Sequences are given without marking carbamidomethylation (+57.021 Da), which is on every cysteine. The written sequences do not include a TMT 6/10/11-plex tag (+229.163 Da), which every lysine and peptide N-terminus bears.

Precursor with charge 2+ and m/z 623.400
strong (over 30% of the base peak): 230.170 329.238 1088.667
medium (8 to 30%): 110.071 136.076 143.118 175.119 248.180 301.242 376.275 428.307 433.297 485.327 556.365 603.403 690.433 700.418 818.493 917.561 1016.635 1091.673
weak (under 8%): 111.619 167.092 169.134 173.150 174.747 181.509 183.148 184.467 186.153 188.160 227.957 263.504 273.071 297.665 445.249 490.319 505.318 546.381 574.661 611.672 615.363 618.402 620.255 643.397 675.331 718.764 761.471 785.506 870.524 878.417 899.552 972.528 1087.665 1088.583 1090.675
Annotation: 376.275 = y1 +K, 433.297 = y2 +G, 546.381 = y3 +L, 603.403 = y4 +G, 690.433 = y5 +S, 761.471 = y6 +A, 818.493 = y7 +G, 917.561 = y8 +V, 329.238 = b1 +V, 428.307 = b2 +V, 485.327 = b3 +G, 556.365 = b4 +A, 643.397 = b5 +S, 700.418 = b6 +G, 870.524 = b8 +LG, 899.552 = y8-H2O, 301.242 = a1, 230.170 = tag ion
Interpretation: VVGASGLGK - very high
Modified residues: only the fixed ones
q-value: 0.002
Protein: Protein peanut (pnut, P40797)
Observed mass: 1244.785 Da
Specificity: one end was not made by the enzyme
Order not shown by the fragments: none

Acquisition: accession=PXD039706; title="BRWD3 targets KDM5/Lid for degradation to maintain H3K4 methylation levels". Sample organism: Drosophila melanogaster. Sample conditions: material: embryos; time: 18-24 h after egg laying; extract: anti-HA immunoprecipitation; mixed conditions: BRWD3-HA IP and Oregon-R control IP, 3 replicates each. enzyme=trypsin. Mass spectrometer Orbitrap Fusion, fragmentation HCD.